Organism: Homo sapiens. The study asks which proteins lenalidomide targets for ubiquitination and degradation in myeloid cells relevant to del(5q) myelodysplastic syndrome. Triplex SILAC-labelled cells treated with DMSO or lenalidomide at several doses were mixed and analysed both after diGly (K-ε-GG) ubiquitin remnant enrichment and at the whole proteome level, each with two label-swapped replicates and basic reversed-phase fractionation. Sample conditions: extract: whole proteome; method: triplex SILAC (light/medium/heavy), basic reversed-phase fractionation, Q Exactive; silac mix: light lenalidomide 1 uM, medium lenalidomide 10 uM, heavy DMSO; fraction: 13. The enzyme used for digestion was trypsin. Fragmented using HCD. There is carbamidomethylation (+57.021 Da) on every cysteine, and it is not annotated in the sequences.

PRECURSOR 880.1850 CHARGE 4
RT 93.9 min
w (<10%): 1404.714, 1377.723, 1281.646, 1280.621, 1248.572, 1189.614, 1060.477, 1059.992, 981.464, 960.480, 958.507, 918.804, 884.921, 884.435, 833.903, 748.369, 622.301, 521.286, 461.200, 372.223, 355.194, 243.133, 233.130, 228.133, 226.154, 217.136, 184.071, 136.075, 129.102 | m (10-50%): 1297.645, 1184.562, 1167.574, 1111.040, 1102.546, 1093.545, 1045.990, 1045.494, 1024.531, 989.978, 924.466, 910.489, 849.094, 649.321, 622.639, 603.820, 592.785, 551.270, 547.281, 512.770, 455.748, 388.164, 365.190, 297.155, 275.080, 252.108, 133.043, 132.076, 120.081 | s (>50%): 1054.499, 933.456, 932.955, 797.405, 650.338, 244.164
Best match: NHIWVFINCLIENPTFDSQTKENMTLQPK [confident, 99%]
Molecular formula: C157H241N41O47S2; Precursor mass error: -1.7 ppm; Cleavages seen: 19 of 28; From protein: DNA topoisomerase 2-beta (TOP2B, Q02880); Order not shown by the fragments: N1-H2, F16-D17, S18-Q19, T20-K21, E22-L26, P28-K29
Interpreted peaks: [(244.164, "y2"), (372.223, "y3"), (960.480, "y8"), (1189.614, "y10"), (1404.714, "y12"), (833.903, "y14²⁺"), (884.435, "y15²⁺"), (932.955, "y16²⁺"), (622.301, "y16³⁺"), (989.978, "y17²⁺"), (1054.499, "y18²⁺"), (1111.040, "y19²⁺"), (1167.574, "y20²⁺"), (252.108, "b2"), (365.190, "b3"), (551.270, "b4"), (650.338, "b5"), (797.405, "b6"), (910.489, "b7"), (455.748, "b7²⁺"), (1024.531, "b8"), (512.770, "b8²⁺"), (1184.562, "b9"), (592.785, "b9²⁺"), (1297.645, "b10"), (649.321, "b10²⁺"), (129.102, "y1-H2O"), (226.154, "y2-H2O"), (355.194, "y3-NH3"), (981.464, "y17-NH3²⁺"), (1045.494, "y18-H2O²⁺"), (1045.990, "y18-NH3²⁺"), (1280.621, "b10-NH3"), (228.133, "int. IN"), (243.133, "int. IE"), (275.080, "int. NC"), (388.164, "int. INC"), (461.200, "int. PTFD"), (120.081, "imm(F)"), (133.043, "imm(C(cam))"), (622.639, "y16³⁺+i"), (933.456, "y16²⁺+i")]